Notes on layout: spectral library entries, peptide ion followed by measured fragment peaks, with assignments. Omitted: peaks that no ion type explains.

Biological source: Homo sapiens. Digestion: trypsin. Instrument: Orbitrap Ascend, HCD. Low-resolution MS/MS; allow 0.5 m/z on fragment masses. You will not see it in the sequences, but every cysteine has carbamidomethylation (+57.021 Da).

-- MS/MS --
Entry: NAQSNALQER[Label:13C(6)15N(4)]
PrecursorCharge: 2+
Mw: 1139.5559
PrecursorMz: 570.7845
| Mass | Int. | label |
| :-: | :-: | :-: |
| 158.07 | 19 | a2 |
| 185.11 | 14 | y1 |
| 186.07 | 14 | b2 |
| 314.15 | 20 | b3 or y2 |
| 401.17 | 9 | b4 |
| 442.15 | 25 | y3 |
| 469.25 | 23 | y8-H2O²⁺ |
| 555.34 | 36 | y4 |
| 561.75 | 12 | precursor-H2O²⁺ |
| 626.34 | 25 | y5 |
| 682.44 | 7 | b7-NH3 |
| 723.38 | 7 | y6-NH3 |
| 740.43 | 27 | y6 |
| 827.49 | 100 | y7 |
| 938.49 | 15 | y8-NH3 or b9-H2O |
| 955.52 | 48 | y8 |
ID confidence: 99%

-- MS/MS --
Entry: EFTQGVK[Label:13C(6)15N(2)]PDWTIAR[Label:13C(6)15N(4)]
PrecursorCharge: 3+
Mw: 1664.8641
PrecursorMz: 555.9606
| Mass | Int. | label |
| :-: | :-: | :-: |
| 158.98 | 14 | imm. W |
| 185.11 | 15 | y1 |
| 249.12 | 27 | a2 |
| 256.16 | 17 | y2 |
| 369.15 | 16 | y3 |
| 453.32 | 10 | y4-NH3 |
| 470.22 | 18 | y4 |
| 563.37 | 11 | b5 |
| 580.74 | 36 | y10²⁺ |
| 656.42 | 22 | y5 |
| 657.39 | 11 | y5 iso1 |
| 695.35 | 35 | y12²⁺ |
| 771.39 | 14 | y6 |
| 868.51 | 100 | y7 |
| 869.49 | 17 | y7 iso1 |
ID confidence: 99%

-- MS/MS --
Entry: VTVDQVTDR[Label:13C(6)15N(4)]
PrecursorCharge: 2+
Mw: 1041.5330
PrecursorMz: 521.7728
| Mass | Int. | label |
| :-: | :-: | :-: |
| 173.15 | 43 | a2 |
| 185.10 | 25 | y1 |
| 201.12 | 26 | b2 |
| 282.15 | 13 | b3-H2O or y2-H2O |
| 401.22 | 31 | y3 |
| 415.18 | 10 | b4 |
| 500.24 | 25 | y4 |
| 513.01 | 47 | precursor-H2O²⁺ |
| 628.41 | 41 | y5 |
| 629.43 | 8 | y5 iso1 |
| 743.40 | 89 | y6 |
| 842.53 | 100 | y7 |
| 943.49 | 37 | y8 |
ID confidence: 99%

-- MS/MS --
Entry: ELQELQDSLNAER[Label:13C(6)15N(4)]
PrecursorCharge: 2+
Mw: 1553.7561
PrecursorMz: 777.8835
| Mass | Int. | label |
| :-: | :-: | :-: |
| 167.08 | 2 | y1-H2O |
| 185.11 | 8 | y1 |
| 215.08 | 11 | a2 |
| 353.10 | 2 | b3-H2O |
| 500.17 | 2 | b4 |
| 699.33 | 3 | y6 |
| 724.39 | 3 | b6-NH3 |
| 814.48 | 2 | y7 |
| 942.53 | 5 | y8 |
| 1055.56 | 3 | y9 |
| 1184.58 | 2 | y10 |
| 1295.63 | 100 | y11-NH3 |
ID confidence: 99%